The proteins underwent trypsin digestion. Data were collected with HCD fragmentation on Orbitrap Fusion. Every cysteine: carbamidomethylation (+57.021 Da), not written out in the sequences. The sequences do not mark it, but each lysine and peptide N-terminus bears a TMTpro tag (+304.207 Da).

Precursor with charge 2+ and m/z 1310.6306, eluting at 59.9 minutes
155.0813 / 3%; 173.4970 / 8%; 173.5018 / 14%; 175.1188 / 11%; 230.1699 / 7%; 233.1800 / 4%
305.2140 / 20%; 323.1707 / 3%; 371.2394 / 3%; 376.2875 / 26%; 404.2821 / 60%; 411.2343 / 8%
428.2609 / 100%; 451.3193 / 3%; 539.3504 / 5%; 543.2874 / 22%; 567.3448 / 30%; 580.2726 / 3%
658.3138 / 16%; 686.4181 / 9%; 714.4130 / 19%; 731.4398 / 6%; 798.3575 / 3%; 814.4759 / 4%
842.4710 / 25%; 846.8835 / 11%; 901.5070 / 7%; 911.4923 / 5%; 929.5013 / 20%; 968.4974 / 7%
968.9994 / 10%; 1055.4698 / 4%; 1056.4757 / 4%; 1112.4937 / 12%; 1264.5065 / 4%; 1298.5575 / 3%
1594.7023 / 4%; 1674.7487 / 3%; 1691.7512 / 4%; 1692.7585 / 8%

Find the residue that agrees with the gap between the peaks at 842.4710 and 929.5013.
The separation is 87.0303, consistent with serine (S) at residue mass 87.0320.

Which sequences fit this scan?
VYFQSPPGAAGEGPGGADDDGPVR (very high)

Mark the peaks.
[(155.0813, "int(PG)"), (175.1188, "y1"), (305.2140, "cleaved tag"), (323.1707, "int(PPGA)"), (371.2394, "y3"), (376.2875, "a1"), (404.2821, "b1"), (411.2343, "y4-NH3"), (428.2609, "y4"), (539.3504, "a2"), (543.2874, "y5"), (567.3448, "b2"), (658.3138, "y6"), (686.4181, "a3"), (714.4130, "b3"), (814.4759, "a4"), (842.4710, "b4"), (901.5070, "a5"), (911.4923, "b5-H2O"), (929.5013, "b5"), (1055.4698, "y11"), (1056.4757, "y11 M+1"), (1112.4937, "y12"), (1298.5575, "y14"), (1594.7023, "y18"), (1691.7512, "y19")]